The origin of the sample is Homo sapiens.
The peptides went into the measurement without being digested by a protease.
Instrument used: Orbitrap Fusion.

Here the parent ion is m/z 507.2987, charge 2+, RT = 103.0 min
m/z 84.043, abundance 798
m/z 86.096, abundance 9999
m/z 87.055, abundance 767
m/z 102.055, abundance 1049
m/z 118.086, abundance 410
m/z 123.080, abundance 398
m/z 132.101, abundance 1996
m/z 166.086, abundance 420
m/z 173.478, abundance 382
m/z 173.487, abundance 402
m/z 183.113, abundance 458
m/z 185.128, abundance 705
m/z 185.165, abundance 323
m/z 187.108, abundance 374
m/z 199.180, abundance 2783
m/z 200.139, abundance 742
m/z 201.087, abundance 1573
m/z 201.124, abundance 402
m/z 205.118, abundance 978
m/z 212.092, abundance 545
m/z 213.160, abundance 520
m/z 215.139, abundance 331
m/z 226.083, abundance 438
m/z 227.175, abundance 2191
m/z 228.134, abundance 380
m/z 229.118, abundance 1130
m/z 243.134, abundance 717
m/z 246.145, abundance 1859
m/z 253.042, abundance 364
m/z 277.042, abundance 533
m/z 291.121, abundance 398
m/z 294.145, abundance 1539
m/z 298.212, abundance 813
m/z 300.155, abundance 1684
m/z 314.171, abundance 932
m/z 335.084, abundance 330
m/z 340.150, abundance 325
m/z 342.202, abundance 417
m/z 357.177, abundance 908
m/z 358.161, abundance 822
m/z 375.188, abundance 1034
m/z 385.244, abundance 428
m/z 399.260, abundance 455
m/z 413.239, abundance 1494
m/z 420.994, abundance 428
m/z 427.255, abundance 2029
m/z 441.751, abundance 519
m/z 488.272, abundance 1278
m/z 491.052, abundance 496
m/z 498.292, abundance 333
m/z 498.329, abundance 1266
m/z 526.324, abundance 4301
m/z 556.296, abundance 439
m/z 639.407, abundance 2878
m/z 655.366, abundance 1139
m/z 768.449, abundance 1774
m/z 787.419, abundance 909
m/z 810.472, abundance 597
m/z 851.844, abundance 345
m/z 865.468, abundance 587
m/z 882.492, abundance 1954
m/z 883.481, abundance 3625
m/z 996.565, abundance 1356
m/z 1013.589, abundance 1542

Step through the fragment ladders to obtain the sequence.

The precursor ion (m/z 507.2987, charge 2+) has a neutral mass of 1012.583 Da.

y ladder as read from the C-terminus, with water plus a proton (19.018) as the base:
y1 132.101: +113.083 = L/I
y2 246.145: +114.044 = N
y3 375.188: +129.043 = E
y4 488.272: +113.084 = L/I
y? 787.419: +299.147 = a gap that could be L/I + W
Difference between MH+ and the last y ion: 226.17 = a gap consistent with L/I + L/I

b ladder as read from the N-terminus, with a proton (1.007) as the base:
b2 227.175: +226.168 = a gap consistent with L/I + L/I
b3 298.212: +71.037 = A
b4 427.255: +129.043 = E
b5 526.324: +99.069 = V
b6 639.407: +113.083 = L/I
b7 768.449: +129.042 = E
b8 882.492: +114.043 = N
From the last b ion to the whole peptide (MH+ - H2O): 113.09 = L/I

What the steps support is [gap 226.168]AEVLENL; they leave the rest open. Mass does not tell L from I, so L stands for either.

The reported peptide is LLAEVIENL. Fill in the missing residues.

LL weighs 226.168, for the gap of 226.168.
Whole peptide: calculated 1012.580 Da, measured 1012.583.

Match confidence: 0.99
Assigned peaks: 132.101 [y1] | 246.145 [y2] | 375.188 [y3] | 488.272 [y4] | 787.419 [y7] | 227.175 [b2] | 298.212 [b3] | 427.255 [b4] | 526.324 [b5] | 639.407 [b6] | 768.449 [b7] | 882.492 [b8] | 228.134 [y2-H2O] | 229.118 [y2-NH3] | 357.177 [y3-H2O] | 358.161 [y3-NH3] | 883.481 [y8-NH3] | 865.468 [b8-NH3] | 199.180 [a2] | 399.260 [a4] | 498.329 [a5] | 498.292 [prec-H2O++] | 1013.589 [prec] | 185.128 [internal LA] | 185.165 [internal VI-CO] | 201.087 [internal AE] | 213.160 [internal VI] | 215.139 [internal IE-CO] | 243.134 [internal IE] | 300.155 [internal AEV] | 314.171 [internal LAE] | 342.202 [internal EVI] | 413.239 [internal LAEV] | 84.043 [imm(E-H2O)] | 86.096 [imm(L/I)] | 87.055 [imm(N)] | 102.055 [imm(E)]